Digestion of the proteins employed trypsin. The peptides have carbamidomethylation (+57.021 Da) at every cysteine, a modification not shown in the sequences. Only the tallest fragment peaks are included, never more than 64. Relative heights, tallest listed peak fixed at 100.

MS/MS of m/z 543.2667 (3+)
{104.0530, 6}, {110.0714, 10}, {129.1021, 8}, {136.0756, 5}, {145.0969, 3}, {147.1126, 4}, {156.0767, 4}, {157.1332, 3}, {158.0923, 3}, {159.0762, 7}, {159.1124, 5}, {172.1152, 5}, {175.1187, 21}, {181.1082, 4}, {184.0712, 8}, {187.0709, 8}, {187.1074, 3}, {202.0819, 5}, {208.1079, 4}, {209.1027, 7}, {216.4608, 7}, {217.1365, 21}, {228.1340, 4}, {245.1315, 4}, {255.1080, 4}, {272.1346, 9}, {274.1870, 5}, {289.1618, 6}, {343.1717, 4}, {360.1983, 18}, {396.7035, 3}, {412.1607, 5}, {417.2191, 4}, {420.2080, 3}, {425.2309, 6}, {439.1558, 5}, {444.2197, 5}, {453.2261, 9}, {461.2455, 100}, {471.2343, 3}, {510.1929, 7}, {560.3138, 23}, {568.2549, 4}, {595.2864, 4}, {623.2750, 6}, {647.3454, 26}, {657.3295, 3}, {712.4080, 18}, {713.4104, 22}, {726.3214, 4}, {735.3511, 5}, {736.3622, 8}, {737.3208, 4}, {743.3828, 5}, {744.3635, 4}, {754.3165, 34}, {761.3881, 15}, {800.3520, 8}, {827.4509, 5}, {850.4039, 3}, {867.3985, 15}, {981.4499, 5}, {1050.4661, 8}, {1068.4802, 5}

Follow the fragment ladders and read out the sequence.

For precursor m/z 543.2667 and charge 3+: neutral mass 1626.778 Da.

y ladder (C-terminus first), start = water + proton (19.018):
y1 175.1187: +156.1009 = R
y2 289.1618: +114.0431 = N
y3 360.1983: +71.0365 = A
y4 461.2455: +101.0472 = T
y5 560.3138: +99.0683 = V
y6 647.3454: +87.0316 = S
y7 761.3881: +114.0427 = N
Last y -> MH+ (whole peptide): 866.40 = a stretch of undetermined residues

b series, N-terminal end first, starting from the mass of a proton (1.007):
b2 245.1315: +244.1242 = possibly F + P, or L/I + M (order not shown)
b4 453.2261: +208.0946 = possibly A + H (order not shown)
b5 568.2549: +115.0288 = perhaps D
b(n) 754.3165: +186.0616 = possibly W, or A + D, or E + G (order not shown)
b(n) 867.3985: +113.0820 = L/I
b(n) 981.4499: +114.0514 = N
b(n) 1068.4802: +87.0303 = S

Combined: [gap 244.1242][gap 208.0946][gap 115.0288][gap 186.0616]LNSVTANR. These steps give only the mass of each gap. Read L as L or I.

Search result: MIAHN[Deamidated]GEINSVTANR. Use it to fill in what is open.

- MI: calculated 244.125, observed 244.1242
- AH: calculated 208.096, observed 208.0946
- N[Deamidated]: calculated 115.027, observed 115.0288
- GE: calculated 186.064, observed 186.0616
The whole peptide comes to 1626.778 Da, against 1626.778 measured.

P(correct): 98%
Ions assigned:
104.0530	imm. M
110.0714	imm. H
158.0923	y1-17
159.0762	GE-28 internal
159.1124	SV-28 internal
175.1187	y1
181.1082	AH-28 internal
184.0712	NS-18 internal
187.0709	GE internal
187.1074	SV internal
202.0819	NS internal
209.1027	AH internal
217.1365	a2
228.1340	IN internal
245.1315	b2
272.1346	y2-17
289.1618	y2
343.1717	y3-17
360.1983	y3
425.2309	a4
439.1558	HN[Deamidated]GE internal
444.2197	y4-17
453.2261	b4
461.2455	y4
560.3138	y5
568.2549	b5
647.3454	y6
726.3214	a7
743.3828	y7-18
744.3635	y7-17
754.3165	b7
761.3881	y7
867.3985	b8
981.4499	b9
1050.4661	b10-18
1068.4802	b10